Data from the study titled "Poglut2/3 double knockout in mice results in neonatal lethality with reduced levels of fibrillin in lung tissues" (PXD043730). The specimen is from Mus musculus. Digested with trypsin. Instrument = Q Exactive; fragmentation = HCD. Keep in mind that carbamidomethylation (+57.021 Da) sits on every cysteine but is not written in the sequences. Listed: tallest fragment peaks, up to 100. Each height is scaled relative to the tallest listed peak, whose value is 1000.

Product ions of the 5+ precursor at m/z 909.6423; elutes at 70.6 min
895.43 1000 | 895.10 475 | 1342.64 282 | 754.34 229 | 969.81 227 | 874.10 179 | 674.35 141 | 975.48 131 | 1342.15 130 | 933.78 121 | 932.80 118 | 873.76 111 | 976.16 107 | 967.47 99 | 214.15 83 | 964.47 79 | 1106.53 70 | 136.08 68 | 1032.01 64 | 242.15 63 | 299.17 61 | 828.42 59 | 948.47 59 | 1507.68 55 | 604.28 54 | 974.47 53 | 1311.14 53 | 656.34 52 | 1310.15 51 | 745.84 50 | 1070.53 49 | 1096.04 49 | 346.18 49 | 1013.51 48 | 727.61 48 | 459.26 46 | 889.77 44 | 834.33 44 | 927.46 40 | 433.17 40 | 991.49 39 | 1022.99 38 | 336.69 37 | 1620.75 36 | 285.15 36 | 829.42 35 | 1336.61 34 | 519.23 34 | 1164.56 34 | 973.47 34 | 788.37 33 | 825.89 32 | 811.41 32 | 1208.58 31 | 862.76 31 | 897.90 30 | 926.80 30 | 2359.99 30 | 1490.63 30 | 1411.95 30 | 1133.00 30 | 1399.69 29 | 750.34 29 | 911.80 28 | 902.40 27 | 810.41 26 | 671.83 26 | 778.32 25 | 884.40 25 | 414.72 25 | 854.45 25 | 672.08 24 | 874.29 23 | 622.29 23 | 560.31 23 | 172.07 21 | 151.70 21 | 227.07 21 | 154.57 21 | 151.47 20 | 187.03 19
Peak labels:
y5^2: 336.69
y13^2: 825.89
y16^2: 967.47
y22^3: 862.76
y23^2: 1342.15
y23^3: 895.10
y24^3: 932.80
y25^3: 975.48
b3: 346.18
b4: 459.26
b5: 560.31
b6: 674.35
b8: 828.42
b9: 991.49
b10: 1106.53
b12: 1336.61
b14: 1507.68
b15: 1620.75
y12-H2O^2: 788.37
y17-NH3^2: 1022.99
y23-CH4SO^2: 1310.15
b6-H2O: 656.34
b8-H2O: 810.41
b8-NH3: 811.41
b9-H2O: 973.47
b9-NH3: 974.47
b14-NH3: 1490.63
int(NGI): 285.15
int(GIQ): 299.17
int(PGYD): 433.17
int(PGTTHQ): 622.29
imm(Y): 136.08
y23^3 isotope: 895.43
Call: TPFITNPGYDTENGIQLPGTTHQQPSVGQQM(+15.99)IFEEHGFRR
How sure: 0.85
Modified residues: oxidation on M31
Species: Mus musculus
Measured neutral mass: 4543.175 Da